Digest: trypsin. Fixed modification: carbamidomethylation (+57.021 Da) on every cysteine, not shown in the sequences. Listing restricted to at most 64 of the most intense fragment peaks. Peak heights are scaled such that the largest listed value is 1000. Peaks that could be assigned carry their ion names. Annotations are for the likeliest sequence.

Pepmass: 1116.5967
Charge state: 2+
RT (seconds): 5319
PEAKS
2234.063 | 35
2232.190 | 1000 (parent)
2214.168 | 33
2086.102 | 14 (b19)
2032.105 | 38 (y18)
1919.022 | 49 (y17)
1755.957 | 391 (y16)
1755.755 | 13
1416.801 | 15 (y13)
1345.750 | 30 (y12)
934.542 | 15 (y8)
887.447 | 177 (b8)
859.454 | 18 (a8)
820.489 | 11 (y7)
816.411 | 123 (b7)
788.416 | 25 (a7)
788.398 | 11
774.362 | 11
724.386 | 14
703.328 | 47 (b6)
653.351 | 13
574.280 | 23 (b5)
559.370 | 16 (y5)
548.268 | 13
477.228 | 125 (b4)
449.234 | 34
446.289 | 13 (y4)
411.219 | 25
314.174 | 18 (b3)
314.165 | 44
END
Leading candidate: AELYPEIAPNTVNNFISLVK
Estimated confidence: firm
Modified residues: none
Monoisotopic mass: 2231.1838 Da
Mass error: -2.2 ppm
Share of listed intensity explained: 90%
Residues whose order the peaks leave open: A1-E2, P9-V12, N14-F15, S17-V19